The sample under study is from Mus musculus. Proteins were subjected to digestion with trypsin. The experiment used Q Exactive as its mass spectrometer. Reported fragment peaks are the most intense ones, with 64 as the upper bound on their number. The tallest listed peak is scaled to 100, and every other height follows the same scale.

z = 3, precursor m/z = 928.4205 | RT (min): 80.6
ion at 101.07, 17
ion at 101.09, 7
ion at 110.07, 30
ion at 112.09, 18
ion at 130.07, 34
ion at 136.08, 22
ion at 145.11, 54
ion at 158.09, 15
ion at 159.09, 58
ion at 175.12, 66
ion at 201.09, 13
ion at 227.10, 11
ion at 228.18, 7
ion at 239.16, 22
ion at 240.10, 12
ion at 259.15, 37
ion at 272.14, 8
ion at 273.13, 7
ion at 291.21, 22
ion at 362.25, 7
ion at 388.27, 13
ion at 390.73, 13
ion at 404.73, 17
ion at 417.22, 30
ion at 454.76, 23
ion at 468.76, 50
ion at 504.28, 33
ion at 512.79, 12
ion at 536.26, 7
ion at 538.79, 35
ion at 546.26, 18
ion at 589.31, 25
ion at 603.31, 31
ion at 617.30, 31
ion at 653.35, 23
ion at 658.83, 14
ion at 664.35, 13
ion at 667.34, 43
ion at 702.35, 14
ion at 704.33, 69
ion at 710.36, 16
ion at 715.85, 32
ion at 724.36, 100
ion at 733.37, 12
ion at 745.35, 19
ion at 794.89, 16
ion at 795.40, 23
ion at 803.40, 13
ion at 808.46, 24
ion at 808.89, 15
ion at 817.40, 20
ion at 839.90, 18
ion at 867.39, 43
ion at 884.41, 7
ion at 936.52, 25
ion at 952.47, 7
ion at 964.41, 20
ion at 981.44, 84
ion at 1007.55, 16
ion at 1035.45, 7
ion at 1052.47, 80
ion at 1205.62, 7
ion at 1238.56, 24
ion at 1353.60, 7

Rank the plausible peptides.
- [+144.1021]-NYNK[+144.1021]QAS[+79.9663]EQNWANYSAEQNR: 0.99

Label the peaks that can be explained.
y1 (175.12); y3 (417.22); y4 (546.26); y5 (617.30); y6 (704.33); y7 (867.39); y8 (981.44); y9 (1052.47); y10 (1238.56); b1 (259.15); b3 (536.26); b4 (808.46); b4^2 (404.73); b5 (936.52); b5^2 (468.76); b6 (1007.55); b6^2 (504.28); y1-NH3 (158.09); y2-NH3 (272.14); y8-NH3 (964.41); y9-NH3 (1035.45); b7-H3PO4^2 (538.79); b8-H3PO4 (1205.62); b8-H3PO4^2 (603.31); b9-H3PO4^2 (667.34); b10-H3PO4^2 (724.36); b11-H3PO4^2 (817.40); int(AE) (201.09); immonium Q (101.07); immonium R-NH3 (112.09); immonium Y (136.08); immonium W (159.09); whole tag (145.11)

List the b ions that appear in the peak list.
b1, b3, b4, b5 and b6.

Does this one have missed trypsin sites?
Yes, 1; the enzyme did not cut after K4.

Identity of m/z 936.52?
m/z 936.52 is assigned as b5, that is, the first 5 residues (NYNKQ), charge 1+.